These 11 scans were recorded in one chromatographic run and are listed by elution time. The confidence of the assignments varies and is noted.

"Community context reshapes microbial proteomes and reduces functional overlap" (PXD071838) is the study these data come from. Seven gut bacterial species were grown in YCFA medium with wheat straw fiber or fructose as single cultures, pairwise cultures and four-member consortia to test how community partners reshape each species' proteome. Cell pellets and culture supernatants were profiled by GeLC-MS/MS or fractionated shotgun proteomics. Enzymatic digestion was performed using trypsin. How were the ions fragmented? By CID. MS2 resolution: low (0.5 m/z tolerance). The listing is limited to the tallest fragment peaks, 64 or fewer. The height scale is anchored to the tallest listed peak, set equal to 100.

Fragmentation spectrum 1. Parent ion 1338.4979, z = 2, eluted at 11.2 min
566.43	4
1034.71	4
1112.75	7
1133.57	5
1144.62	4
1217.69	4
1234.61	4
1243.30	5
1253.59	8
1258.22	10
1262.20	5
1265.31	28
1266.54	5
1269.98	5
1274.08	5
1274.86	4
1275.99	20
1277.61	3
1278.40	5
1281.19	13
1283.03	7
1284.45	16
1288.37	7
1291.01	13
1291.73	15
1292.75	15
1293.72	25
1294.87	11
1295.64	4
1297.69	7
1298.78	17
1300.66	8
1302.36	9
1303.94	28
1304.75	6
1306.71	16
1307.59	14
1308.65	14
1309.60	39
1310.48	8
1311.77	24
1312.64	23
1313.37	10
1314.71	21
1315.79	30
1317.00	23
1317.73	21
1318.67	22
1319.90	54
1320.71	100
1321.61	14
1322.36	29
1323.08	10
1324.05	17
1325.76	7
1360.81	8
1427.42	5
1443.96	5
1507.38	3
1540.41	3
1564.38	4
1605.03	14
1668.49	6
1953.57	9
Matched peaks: none made
Best match: unknown

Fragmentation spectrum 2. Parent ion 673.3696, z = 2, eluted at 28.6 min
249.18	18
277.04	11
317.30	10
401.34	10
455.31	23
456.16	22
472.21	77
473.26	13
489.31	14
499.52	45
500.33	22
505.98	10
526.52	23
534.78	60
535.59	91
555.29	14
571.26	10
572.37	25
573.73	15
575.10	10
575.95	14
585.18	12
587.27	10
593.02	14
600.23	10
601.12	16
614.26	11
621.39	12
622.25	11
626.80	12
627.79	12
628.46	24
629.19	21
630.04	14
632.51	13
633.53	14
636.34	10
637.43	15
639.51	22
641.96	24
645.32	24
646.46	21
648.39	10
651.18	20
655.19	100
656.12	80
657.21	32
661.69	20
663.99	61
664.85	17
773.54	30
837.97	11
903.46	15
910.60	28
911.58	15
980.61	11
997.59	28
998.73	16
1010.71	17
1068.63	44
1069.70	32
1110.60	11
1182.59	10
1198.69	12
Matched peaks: none made
Best match: no peptide assigned

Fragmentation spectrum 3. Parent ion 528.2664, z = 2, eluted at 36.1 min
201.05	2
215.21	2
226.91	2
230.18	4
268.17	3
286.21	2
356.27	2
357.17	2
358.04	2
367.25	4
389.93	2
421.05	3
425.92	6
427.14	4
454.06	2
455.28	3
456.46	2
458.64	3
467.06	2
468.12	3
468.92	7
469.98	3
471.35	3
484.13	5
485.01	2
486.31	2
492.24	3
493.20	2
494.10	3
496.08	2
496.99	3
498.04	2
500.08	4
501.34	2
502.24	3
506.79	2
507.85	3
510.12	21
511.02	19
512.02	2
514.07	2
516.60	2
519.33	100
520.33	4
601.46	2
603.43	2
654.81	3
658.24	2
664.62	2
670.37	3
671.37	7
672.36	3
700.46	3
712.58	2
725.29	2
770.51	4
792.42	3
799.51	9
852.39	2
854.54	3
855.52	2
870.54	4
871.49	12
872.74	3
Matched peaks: none made
Best match: no peptide assigned

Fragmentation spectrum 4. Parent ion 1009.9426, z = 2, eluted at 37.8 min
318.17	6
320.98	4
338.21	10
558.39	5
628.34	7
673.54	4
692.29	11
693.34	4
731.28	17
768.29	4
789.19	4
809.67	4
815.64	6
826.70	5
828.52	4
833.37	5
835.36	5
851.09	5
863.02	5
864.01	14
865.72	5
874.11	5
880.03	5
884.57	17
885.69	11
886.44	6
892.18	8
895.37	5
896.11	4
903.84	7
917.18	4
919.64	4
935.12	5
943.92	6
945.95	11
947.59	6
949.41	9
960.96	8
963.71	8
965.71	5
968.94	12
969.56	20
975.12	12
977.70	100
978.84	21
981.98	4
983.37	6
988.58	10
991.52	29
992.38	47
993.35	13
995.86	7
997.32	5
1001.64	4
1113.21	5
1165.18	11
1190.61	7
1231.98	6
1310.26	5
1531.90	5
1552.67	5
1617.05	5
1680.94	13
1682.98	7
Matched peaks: none made
Best match: unassigned

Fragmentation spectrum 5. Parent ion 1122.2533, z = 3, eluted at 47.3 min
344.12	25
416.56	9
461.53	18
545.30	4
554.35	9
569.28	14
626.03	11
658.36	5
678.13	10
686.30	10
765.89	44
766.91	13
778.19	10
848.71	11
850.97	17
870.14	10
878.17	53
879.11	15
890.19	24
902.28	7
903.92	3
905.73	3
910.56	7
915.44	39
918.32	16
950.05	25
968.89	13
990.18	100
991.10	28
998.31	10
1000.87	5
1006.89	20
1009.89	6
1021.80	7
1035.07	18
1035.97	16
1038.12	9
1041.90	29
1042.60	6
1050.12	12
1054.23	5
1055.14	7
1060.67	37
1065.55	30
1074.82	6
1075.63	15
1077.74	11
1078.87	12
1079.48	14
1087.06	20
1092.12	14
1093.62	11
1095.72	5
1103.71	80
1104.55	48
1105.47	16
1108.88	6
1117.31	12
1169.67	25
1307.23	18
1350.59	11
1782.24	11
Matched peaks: none made
Best match: not identified

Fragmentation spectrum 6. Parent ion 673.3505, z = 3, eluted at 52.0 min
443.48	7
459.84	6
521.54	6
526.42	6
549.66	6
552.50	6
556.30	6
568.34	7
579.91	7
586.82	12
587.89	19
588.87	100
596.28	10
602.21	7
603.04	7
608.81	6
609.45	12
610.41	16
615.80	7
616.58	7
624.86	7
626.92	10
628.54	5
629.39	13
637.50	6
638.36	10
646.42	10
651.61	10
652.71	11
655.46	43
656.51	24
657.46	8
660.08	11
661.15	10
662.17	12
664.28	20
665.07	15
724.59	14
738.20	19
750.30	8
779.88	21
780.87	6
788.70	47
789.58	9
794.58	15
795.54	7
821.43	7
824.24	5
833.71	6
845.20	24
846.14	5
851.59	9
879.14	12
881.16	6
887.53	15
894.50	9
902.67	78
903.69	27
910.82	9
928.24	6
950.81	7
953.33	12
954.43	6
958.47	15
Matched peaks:
610.41 y10^2
660.08 y11^2 +V
724.59 y12^2 +E
788.70 y13^2 +Q
845.20 y14^2 +I
902.67 y15^2 +D
953.33 y16^2 +T
Best match: LTDIQEVQVYVKPEDNK (80%)

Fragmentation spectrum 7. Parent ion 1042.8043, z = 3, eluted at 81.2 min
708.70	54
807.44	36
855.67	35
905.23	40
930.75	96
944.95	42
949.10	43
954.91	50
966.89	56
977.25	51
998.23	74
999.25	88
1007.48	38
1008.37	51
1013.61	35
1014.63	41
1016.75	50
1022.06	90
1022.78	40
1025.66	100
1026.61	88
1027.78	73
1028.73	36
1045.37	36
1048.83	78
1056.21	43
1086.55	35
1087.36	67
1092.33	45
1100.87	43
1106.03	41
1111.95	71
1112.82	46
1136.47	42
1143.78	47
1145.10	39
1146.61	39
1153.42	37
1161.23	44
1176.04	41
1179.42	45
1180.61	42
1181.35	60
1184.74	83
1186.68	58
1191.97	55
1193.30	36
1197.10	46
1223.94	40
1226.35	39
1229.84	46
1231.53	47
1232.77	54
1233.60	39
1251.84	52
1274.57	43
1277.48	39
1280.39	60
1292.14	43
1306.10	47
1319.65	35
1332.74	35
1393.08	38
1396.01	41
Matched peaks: none made
Best match: unassigned

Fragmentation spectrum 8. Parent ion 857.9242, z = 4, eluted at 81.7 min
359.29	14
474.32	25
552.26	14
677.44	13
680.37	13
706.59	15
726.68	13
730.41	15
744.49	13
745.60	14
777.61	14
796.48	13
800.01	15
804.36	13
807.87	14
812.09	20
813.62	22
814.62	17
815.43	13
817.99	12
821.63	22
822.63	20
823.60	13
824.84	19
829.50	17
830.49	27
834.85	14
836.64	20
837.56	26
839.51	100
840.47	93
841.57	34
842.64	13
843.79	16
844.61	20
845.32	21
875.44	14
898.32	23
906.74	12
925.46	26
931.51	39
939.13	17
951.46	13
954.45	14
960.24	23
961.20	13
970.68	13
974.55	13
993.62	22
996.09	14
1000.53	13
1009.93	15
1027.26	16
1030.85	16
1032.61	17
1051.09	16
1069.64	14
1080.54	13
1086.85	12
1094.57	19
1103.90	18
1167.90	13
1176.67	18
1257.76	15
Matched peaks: none made
Best match: no confident match

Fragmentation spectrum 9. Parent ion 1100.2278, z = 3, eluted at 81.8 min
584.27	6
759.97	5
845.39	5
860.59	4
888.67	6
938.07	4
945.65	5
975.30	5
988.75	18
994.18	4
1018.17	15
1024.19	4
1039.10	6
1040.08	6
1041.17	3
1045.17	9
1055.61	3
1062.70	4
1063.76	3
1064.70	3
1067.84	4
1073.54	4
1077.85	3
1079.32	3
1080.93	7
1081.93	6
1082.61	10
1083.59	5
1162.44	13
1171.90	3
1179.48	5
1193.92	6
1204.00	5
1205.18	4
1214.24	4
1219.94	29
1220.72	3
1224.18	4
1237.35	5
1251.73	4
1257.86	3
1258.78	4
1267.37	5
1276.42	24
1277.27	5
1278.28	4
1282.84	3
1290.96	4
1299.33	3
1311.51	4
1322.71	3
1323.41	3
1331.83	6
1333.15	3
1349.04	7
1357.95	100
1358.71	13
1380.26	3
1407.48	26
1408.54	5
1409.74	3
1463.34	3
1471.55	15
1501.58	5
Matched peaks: none made
Best match: unassigned

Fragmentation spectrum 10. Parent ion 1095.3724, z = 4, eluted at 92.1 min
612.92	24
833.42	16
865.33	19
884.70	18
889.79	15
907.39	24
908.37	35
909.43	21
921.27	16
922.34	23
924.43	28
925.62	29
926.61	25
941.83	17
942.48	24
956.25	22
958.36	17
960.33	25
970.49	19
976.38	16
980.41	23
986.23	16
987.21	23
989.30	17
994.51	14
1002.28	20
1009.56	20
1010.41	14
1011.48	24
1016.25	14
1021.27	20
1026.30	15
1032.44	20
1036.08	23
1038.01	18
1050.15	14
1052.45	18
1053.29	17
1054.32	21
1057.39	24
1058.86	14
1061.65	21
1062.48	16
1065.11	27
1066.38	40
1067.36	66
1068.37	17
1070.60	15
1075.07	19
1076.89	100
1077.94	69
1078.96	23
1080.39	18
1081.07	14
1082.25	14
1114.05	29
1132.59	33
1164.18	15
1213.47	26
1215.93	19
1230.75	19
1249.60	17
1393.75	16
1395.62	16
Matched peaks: none made
Best match: unknown

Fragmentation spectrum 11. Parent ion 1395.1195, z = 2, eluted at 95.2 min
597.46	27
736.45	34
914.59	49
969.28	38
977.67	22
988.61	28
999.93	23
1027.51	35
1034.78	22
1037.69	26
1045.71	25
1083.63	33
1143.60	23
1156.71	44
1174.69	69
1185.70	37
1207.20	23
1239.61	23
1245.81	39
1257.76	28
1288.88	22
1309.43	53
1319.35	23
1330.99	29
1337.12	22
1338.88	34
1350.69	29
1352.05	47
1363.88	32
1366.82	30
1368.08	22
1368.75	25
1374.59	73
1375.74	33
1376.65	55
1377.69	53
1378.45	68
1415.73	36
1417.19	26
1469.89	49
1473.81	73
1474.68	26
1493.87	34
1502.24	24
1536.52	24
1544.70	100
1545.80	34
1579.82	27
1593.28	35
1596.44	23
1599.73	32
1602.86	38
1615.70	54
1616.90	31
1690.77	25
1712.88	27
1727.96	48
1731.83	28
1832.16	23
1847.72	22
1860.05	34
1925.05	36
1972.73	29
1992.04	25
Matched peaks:
1174.69 y11
1245.81 y12 +A
1374.59 y13 +E
1473.81 y14 +V
1602.86 y15 +E
1972.73 y19
1415.73 b14
1544.70 b15 +E
1615.70 b16 +A
1712.88 b17 +P
914.59 b9-NH3
1375.74 y13 M+1
1474.68 y14 M+1
1545.80 b15 M+1
1616.90 b16 M+1
Best match: M[+15.9949]ADAVIEANQGAEVEAPVAEEVSEDAE (90%)
Modifications: oxidation on M1; Chemical formula: C114H181N29O50S; Monoisotopic mass: 2788.2233 Da; Protein match: Small ribosomal subunit protein uS2 (rpsB, A0A1M5YT62)